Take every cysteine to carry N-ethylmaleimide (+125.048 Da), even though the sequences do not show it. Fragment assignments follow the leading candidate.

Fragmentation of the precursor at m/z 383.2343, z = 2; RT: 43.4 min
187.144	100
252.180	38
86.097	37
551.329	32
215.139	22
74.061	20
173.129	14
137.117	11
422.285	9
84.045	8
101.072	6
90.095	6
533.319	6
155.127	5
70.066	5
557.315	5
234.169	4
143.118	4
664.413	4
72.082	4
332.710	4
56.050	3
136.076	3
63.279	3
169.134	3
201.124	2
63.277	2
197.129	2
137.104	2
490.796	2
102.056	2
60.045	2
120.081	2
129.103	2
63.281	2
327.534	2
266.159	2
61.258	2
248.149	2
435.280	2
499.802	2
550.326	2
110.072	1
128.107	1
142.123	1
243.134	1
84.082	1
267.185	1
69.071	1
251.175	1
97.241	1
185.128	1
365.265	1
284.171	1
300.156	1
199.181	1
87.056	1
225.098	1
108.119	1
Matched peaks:
70.066	immonium P
74.061	a1
84.045	immonium E-H2O
86.097	immonium L/I
102.056	immonium E
137.117	y1-H2O
155.127	y1
187.144	a2
197.129	b2-H2O
215.139	b2
234.169	y2-H2O
243.134	internal LE
252.180	y2
300.156	internal LEG
332.710	y6^2+
365.265	y3
422.285	y4
533.319	y5-H2O
551.329	y5
664.413	y6
First choice: TLEGLPK(+8)
Chance of being right: 99%
Other possibilities: n/a
Calculated monoisotopic mass: 764.4524 Da | Precursor mass error: +2.2 ppm | Intensity explained: 76% | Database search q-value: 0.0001 | Organism: Drosophila melanogaster | Order not fixed by the main ion series: none

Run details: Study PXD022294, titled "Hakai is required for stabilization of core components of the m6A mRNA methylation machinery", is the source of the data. The sample was sourced from Drosophila melanogaster. Enzyme used for proteolysis: trypsin. Tandem mass spectra were obtained on Q Exactive Plus by means of HCD fragmentation.